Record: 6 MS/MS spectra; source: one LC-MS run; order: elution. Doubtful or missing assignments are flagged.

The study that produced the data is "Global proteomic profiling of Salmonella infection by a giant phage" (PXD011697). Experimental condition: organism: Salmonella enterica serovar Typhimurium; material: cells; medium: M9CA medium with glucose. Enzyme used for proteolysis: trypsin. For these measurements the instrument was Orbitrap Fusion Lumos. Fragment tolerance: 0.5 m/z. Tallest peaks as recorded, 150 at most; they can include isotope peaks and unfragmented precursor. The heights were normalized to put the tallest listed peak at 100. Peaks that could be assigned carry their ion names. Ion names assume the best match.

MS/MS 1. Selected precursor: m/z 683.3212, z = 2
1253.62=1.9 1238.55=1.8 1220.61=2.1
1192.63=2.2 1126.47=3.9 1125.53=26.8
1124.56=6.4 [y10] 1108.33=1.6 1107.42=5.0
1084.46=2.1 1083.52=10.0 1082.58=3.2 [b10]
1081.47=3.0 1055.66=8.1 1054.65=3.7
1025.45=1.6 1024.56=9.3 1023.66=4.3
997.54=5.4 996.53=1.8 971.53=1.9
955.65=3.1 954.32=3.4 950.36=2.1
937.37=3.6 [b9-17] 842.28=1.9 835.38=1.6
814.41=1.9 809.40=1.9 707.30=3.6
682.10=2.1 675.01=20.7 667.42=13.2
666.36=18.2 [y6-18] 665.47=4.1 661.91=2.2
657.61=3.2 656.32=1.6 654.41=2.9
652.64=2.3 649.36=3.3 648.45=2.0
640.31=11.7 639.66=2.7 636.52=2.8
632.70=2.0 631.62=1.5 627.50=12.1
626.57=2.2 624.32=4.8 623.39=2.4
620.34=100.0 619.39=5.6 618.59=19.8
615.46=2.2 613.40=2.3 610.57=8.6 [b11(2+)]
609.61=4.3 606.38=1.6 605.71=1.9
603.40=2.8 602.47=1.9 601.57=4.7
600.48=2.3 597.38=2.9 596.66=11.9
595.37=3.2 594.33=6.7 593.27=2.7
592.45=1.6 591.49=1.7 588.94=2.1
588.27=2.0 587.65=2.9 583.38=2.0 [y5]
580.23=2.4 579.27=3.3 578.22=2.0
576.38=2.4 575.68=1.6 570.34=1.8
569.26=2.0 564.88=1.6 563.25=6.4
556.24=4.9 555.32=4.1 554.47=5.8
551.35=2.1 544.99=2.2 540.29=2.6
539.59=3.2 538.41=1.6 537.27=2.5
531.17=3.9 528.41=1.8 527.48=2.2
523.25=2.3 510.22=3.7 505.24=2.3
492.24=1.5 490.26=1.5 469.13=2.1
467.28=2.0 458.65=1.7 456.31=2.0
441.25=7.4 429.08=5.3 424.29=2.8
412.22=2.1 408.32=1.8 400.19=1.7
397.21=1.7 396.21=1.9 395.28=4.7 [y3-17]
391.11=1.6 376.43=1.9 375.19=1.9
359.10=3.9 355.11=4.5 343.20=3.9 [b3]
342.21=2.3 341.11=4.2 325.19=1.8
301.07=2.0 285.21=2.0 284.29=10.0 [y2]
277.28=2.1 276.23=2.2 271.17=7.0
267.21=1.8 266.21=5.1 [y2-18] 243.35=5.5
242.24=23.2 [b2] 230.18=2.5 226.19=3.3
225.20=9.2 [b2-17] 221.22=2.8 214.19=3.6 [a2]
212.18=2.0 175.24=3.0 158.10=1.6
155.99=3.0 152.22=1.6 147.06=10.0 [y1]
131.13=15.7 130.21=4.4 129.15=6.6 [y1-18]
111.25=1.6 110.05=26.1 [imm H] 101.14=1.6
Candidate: IQTSTETGNQHK + a sodium ion in place of a proton (+21.982 Da) (site open), 90%

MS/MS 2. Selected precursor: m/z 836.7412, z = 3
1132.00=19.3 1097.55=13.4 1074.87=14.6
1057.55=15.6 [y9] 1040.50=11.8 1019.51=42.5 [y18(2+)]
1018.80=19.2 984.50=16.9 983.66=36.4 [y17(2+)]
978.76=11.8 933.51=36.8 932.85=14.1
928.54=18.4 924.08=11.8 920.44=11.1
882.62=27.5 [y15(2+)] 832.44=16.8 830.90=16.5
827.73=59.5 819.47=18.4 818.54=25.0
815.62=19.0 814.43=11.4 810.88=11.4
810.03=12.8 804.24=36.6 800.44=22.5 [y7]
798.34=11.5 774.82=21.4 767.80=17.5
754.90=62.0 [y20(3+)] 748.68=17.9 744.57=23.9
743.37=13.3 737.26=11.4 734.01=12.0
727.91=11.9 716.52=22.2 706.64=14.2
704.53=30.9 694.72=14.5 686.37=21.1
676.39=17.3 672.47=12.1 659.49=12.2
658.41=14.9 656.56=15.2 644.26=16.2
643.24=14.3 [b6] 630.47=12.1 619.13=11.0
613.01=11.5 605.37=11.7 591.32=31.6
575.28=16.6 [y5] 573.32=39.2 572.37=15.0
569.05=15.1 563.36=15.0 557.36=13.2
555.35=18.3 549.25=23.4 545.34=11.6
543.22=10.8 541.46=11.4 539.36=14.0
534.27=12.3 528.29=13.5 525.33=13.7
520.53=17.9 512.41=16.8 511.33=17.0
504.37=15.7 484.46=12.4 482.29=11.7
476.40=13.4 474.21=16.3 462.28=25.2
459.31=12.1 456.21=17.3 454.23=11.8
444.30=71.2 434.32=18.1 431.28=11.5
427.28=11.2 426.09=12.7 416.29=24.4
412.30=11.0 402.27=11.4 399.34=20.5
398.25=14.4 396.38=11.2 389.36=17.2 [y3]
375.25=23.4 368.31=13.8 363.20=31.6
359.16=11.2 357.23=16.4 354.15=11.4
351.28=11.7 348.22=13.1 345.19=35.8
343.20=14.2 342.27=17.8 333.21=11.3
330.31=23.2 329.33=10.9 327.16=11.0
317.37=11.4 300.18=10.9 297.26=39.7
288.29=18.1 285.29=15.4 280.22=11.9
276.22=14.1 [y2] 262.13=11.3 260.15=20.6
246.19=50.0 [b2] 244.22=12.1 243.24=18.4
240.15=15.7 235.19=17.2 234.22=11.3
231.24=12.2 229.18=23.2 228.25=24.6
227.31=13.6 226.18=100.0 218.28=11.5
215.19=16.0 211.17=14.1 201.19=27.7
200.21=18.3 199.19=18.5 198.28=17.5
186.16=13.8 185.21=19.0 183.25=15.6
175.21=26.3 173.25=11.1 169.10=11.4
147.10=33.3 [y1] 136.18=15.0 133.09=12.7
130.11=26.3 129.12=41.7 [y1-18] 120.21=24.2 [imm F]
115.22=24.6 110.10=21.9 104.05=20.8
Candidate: MNPQATTTDELTFTRPQGELEK as its M+1 isotope, 99%
Modifications: none | Theoretical neutral mass: 2506.2010 Da | Intensity explained: 15% | Stretches of unproven order: M1-N2, P3-Q4, T8-F13, T14-R15, P16-Q17, G18-E19

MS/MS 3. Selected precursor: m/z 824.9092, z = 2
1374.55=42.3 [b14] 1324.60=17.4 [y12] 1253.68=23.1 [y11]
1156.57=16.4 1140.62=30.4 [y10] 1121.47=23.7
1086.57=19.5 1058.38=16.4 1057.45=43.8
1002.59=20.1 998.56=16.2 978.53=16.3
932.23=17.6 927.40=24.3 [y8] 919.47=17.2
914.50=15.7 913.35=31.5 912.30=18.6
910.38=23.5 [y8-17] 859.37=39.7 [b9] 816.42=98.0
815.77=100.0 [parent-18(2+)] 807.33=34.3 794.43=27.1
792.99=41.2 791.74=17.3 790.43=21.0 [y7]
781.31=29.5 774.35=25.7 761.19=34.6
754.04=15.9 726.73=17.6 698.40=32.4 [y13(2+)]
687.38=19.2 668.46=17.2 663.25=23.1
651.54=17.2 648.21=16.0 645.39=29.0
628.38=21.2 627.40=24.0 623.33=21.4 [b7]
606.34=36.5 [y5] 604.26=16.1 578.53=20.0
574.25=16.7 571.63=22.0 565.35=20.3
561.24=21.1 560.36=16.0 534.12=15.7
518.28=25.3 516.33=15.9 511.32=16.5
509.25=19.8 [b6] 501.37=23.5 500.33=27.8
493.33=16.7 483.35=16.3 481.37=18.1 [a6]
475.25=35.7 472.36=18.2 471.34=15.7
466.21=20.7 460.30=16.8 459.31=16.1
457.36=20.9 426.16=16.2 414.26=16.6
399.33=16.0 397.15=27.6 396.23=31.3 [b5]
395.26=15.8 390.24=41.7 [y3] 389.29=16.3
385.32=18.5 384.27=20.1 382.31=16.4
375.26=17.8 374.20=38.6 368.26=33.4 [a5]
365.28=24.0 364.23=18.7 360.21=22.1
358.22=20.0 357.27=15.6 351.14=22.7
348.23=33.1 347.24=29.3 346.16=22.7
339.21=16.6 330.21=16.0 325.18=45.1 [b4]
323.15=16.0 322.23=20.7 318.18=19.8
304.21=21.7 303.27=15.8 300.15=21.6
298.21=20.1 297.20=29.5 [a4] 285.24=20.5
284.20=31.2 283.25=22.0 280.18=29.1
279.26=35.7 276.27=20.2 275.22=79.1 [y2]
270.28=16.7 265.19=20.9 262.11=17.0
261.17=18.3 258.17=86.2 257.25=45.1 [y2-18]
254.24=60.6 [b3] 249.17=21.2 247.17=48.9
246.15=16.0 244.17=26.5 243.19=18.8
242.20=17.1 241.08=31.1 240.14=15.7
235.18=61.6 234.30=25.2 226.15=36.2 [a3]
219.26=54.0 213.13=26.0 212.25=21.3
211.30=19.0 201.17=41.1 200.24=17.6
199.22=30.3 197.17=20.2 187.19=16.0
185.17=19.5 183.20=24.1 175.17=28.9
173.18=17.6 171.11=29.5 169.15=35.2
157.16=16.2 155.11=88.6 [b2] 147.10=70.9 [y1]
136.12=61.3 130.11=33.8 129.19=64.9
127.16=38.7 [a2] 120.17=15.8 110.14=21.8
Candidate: GPVAALNVDALSEDQK with a sodium ion in place of a proton (+21.982 Da); the site is not settled, 90%

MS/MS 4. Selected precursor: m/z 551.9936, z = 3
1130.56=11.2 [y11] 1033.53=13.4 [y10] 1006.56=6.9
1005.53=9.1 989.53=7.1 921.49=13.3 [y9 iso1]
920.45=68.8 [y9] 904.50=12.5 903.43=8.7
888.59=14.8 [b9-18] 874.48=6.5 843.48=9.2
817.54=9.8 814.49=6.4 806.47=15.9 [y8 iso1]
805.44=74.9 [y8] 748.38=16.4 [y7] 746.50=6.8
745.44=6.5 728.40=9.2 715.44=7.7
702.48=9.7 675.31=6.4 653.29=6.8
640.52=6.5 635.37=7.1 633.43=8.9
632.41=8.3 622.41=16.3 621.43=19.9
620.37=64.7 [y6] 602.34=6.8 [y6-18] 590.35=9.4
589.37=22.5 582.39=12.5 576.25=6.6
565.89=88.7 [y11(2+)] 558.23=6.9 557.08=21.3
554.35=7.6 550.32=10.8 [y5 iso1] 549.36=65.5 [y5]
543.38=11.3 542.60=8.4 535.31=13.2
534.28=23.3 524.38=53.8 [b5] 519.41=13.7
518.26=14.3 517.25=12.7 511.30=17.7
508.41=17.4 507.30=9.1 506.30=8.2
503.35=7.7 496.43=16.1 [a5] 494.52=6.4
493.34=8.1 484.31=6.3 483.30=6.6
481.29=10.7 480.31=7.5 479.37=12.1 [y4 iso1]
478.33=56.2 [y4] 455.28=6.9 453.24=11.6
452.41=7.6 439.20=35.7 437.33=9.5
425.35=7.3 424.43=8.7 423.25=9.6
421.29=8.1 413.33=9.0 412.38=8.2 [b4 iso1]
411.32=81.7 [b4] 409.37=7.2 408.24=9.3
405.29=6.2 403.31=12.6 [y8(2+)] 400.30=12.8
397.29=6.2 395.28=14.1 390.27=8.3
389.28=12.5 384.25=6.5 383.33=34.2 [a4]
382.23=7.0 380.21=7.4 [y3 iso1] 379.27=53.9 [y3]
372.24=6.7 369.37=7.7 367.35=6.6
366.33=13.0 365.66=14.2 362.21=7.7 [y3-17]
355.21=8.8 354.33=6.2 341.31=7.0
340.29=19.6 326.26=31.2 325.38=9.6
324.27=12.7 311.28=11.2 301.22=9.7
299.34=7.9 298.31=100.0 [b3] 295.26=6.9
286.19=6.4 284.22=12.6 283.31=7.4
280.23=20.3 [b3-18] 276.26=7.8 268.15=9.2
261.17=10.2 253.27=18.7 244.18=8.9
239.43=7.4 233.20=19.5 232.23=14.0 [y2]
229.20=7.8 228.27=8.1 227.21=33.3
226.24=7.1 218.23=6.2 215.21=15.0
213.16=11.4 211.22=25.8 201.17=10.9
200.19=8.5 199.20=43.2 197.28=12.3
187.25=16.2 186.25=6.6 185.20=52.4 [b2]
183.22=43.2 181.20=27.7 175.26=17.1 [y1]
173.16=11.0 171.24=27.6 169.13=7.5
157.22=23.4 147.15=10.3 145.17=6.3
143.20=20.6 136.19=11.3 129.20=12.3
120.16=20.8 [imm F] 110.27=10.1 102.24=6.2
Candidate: IALLLPLN[Deamidated]GQAAVFGR, 98%
Modifications: deamidation on N8 | Theoretical neutral mass: 1652.9614 Da | Intensity explained: 42% | Stretches of unproven order: I1-A2

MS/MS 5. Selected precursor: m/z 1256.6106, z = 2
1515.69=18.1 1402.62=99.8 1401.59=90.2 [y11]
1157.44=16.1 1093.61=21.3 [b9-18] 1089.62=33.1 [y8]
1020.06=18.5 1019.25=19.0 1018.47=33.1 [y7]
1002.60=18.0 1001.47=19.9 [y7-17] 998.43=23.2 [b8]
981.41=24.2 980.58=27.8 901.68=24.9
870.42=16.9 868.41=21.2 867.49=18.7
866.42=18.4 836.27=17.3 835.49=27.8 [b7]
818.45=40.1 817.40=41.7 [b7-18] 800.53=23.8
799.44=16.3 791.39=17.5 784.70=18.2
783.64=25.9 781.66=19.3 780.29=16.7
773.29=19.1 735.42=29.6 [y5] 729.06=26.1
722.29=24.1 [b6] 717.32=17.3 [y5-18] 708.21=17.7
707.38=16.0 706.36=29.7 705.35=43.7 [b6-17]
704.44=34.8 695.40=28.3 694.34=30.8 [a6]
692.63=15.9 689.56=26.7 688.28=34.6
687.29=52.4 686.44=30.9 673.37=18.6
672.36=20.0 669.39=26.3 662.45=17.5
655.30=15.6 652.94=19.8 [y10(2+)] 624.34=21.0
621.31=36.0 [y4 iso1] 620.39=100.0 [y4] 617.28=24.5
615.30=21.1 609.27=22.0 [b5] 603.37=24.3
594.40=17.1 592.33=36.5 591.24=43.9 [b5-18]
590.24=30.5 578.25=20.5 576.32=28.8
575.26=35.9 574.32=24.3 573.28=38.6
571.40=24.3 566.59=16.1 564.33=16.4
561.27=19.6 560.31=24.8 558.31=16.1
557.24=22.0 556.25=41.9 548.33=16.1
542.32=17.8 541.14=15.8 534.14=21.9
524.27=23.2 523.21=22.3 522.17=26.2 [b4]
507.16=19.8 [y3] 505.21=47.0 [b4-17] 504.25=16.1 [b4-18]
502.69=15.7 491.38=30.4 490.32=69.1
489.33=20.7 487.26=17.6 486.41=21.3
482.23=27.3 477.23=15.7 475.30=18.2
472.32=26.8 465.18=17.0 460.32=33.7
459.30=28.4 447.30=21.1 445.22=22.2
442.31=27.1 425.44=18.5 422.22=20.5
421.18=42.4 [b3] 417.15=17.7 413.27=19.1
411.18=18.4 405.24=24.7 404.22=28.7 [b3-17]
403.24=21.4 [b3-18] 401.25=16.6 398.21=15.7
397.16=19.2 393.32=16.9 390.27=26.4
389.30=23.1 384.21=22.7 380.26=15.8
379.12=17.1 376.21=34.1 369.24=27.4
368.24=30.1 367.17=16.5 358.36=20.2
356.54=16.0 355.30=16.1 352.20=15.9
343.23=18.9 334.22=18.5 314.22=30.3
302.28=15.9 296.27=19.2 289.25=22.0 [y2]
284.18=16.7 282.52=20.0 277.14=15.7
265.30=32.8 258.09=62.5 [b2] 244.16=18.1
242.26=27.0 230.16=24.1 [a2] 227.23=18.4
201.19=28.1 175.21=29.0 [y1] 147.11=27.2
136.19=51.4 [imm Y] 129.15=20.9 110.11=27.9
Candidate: QEYTSLLYIPSQAPWDLW[Dioxidation]NR, 90%
Modifications: dioxidation on W18 | Theoretical neutral mass: 2511.2070 Da | Intensity explained: 27% | Stretches of unproven order: Q1-E2, S11-Q12, P14-W15

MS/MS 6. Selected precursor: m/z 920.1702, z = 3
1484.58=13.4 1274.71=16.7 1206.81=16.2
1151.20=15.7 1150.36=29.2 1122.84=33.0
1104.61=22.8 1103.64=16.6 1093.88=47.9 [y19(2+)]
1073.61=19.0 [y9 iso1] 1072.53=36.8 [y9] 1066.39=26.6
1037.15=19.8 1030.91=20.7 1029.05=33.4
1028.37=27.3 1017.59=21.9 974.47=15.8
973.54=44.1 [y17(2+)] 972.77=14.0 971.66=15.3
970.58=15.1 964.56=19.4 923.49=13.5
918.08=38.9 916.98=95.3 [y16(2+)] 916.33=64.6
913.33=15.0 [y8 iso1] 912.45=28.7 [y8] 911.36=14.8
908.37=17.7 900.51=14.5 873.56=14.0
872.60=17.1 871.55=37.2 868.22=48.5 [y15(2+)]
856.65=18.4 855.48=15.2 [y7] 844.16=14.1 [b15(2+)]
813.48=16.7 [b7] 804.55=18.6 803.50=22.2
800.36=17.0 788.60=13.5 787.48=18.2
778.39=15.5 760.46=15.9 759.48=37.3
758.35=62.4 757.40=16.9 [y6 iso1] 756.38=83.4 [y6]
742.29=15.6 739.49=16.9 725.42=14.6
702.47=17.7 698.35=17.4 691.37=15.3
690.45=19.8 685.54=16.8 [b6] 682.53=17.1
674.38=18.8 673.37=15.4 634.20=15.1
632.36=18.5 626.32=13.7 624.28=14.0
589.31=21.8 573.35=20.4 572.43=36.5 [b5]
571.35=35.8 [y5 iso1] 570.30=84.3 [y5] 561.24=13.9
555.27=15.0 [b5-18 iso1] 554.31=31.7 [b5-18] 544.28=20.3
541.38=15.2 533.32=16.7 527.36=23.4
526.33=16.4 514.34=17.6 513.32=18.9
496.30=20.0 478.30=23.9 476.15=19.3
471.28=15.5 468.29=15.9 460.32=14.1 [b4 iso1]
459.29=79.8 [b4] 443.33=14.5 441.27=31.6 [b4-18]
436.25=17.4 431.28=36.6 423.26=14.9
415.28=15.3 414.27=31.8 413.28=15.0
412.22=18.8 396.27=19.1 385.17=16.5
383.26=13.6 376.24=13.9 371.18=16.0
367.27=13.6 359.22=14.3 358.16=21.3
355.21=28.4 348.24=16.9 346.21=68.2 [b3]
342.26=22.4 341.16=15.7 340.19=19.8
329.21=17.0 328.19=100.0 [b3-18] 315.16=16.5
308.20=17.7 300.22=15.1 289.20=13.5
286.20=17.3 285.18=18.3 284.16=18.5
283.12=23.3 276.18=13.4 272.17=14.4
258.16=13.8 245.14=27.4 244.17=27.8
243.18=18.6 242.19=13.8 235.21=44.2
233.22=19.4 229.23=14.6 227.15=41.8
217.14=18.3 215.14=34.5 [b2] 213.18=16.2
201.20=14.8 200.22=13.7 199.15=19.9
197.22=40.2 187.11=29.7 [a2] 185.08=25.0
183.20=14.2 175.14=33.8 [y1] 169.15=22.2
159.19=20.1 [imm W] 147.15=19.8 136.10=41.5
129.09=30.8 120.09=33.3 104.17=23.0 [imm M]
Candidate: LTMLLLQLPHIGQVQ[Deamidated]C[Carbamidomethyl]GVWPAQVR, 40%; alternatively LTMLLLQLPHIGQ[Deamidated]VQC[Carbamidomethyl]GVWPAQVR, 30%; alternatively LTMLLLQLPHIGQVQC[Carbamidomethyl]GVWPAQVR as its M+1 isotope, 25%